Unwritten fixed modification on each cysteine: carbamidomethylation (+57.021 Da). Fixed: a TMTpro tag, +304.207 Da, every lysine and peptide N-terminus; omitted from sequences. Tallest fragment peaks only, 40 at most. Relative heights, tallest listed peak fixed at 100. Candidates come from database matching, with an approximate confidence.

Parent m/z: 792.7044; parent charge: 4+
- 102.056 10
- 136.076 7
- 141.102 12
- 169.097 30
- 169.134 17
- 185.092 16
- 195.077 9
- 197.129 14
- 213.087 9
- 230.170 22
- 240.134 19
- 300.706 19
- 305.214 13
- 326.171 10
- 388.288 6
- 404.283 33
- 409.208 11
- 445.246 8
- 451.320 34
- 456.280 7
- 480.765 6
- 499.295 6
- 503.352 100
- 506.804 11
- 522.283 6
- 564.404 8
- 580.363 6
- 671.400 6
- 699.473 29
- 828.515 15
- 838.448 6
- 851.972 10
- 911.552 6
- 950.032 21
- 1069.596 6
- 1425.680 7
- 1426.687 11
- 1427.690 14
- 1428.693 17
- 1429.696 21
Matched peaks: {"y(1)+": 451.320, "y(2)+": 580.363, "y(4)+": 838.448, "y(9)++": 851.972, "y(11)++": 950.032, "y(14)++": 1069.596, "b(1)+": 404.283, "b(2)+": 503.352, "b(4)+": 699.473, "b(5)+": 828.515, "b(6)-H2O+": 911.552, "internal-PA-CO": 141.102, "internal-PA": 169.097, "internal-VP-CO": 169.134, "internal-VP": 197.129, "internal-PAA": 240.134, "internal-PVE": 326.171, "E immonium": 102.056, "whole tag": 305.214}
Call: VVPVETTPAAPVTTETKEEEK [99%]
Modifications: only the fixed ones
Theoretical neutral mass: 3166.7795 Da
Intensity explained: 63%
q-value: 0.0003

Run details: Derived from Arabidopsis thaliana. Sample conditions: material: seedlings; medium: MS solid medium. Proteins were proteolysed with trypsin. Acquired on Q Exactive HF with HCD.